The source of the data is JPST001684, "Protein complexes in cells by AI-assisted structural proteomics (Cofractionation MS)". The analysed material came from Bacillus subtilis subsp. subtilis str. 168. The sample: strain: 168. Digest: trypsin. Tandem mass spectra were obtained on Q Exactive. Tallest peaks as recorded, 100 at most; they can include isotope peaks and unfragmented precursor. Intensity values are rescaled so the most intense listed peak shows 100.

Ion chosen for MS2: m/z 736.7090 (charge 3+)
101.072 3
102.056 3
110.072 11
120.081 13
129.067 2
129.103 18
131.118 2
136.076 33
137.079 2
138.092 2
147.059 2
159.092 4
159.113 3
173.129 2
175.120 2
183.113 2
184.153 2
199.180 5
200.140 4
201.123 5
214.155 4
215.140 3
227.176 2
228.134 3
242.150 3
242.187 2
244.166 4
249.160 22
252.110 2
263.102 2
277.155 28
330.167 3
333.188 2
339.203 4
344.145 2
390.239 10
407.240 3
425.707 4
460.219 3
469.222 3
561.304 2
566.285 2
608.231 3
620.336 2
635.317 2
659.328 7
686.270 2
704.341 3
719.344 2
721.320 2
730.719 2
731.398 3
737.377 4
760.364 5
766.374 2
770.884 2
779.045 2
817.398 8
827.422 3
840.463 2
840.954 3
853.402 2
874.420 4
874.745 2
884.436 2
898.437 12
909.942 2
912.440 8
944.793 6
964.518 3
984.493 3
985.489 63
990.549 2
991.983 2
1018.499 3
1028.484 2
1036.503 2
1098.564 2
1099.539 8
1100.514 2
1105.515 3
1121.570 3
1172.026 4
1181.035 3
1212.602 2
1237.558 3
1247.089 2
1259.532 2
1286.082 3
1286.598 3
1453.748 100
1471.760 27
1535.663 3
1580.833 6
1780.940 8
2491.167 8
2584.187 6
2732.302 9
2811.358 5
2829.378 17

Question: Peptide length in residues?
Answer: 20 residues long.

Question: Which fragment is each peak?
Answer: y1 +R at 175.120 | y5 at 659.328 | y5 2+ at 330.167 | y6 +T at 760.364 | y7 +G at 817.398 | y9 +PA at 985.489 | y10 +I at 1098.564 | y11 +N at 1212.602 | y16 2+ at 853.402 | y17 2+ +I at 909.942 | b2 +YL at 277.155 | b3 +L at 390.239 | a2 at 249.160 | internal IPAG at 339.203 | H immonium at 110.072 | Y immonium at 136.076 | Y immonium isotope at 137.079

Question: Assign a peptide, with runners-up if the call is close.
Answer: YLLISGDYANIPAGTPHSYR (confidence 99%)

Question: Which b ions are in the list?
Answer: b2 and b3.

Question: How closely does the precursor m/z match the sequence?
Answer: By calculation the m/z is 736.7076, which means an error of +1.8 ppm.